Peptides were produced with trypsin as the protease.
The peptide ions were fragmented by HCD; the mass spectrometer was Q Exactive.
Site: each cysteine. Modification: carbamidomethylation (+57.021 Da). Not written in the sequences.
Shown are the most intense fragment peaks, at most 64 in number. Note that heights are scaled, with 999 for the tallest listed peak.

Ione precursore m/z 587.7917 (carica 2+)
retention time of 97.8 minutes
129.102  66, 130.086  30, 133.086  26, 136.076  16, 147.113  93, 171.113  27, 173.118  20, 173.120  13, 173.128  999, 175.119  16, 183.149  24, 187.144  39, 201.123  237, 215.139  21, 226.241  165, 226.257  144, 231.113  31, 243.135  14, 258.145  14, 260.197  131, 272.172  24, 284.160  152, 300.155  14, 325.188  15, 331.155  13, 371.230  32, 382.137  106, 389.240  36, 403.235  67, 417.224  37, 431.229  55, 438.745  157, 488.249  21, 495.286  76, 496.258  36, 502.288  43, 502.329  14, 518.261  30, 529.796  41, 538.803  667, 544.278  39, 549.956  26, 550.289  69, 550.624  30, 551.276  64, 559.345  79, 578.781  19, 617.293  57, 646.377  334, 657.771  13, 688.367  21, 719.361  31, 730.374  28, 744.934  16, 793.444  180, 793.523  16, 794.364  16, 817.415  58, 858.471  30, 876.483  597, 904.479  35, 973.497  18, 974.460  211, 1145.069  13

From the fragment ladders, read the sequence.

The precursor has m/z 587.7917 and charge 2+, which gives a neutral mass of 1173.569 Da.

Reading the y ions from the C-terminus, with water plus a proton (19.018) as the start:
y1 147.113: +128.095 = K
y2 260.197: +113.084 = L/I
y3 389.240: +129.043 = E
y4 502.329: +113.089 = L/I
y5 559.345: +57.016 = G
y6 646.377: +87.032 = S
y7 793.444: +147.067 = F
y8 974.460: +181.016 = T(+79.97)
End of the y ladder to MH+: 200.12 = a gap (could be L/I + S, or T + V, in either order)

b series, N-terminal residue first, counted from a proton (1.007):
b2 201.123: +200.116 = a gap (could be L/I + S, or T + V, in either order)
b3 382.137: +181.014 = T(+79.97)

What the steps support is [200.116]T[Phospho]FSGLELK; they leave the rest open. L is written for L/I.

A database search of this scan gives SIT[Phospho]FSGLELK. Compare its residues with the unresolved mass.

200.116: SI, 200.116 by calculation
The peptide's calculated mass is 1173.568 Da.

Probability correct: 99%
Annotated peaks: 129.102 (y1-H2O); 130.086 (y1-NH3); 147.113 (y1); 171.113 (internal GL); 173.128 (a2); 201.123 (b2); 215.139 (internal LE-CO); 243.135 (internal LE); 258.145 (internal SGL); 260.197 (y2); 284.160 (b3-H3PO4); 300.155 (internal GLE); 371.230 (y3-H2O); 382.137 (b3); 389.240 (y3); 431.229 (b4-H3PO4); 438.745 (y8-H3PO4(2+)); 495.286 (y9-H3PO4(2+)); 502.329 (y4); 518.261 (b5-H3PO4); 538.803 (precursor-H3PO4(2+)); 544.278 (y9(2+)); 559.345 (y5); 578.781 (precursor-H2O(2+)); 646.377 (y6); 688.367 (b7-H3PO4); 793.444 (y7); 817.415 (b8-H3PO4); 876.483 (y8-H3PO4); 974.460 (y8)